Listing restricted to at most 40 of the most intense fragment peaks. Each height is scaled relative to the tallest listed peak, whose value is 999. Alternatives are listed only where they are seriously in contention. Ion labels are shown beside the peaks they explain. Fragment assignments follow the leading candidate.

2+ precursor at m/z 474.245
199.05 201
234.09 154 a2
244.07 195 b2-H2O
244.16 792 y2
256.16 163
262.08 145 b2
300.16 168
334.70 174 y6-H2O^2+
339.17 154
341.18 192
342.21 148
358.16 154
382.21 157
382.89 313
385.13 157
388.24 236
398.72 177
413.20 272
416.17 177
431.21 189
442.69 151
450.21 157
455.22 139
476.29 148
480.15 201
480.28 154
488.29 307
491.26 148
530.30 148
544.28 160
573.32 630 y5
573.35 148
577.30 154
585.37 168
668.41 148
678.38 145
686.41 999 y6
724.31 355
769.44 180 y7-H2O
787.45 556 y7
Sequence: C[+57.0215]TLTDLPK - firm
Mods: carbamidomethylation on C1
Elemental formula: C40H70N10O14S
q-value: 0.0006
Measured neutral mass: 946.475 Da

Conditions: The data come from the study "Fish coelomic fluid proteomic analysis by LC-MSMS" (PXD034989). The protein sample was treated with trypsin for digestion. The data come from timsTOF Pro.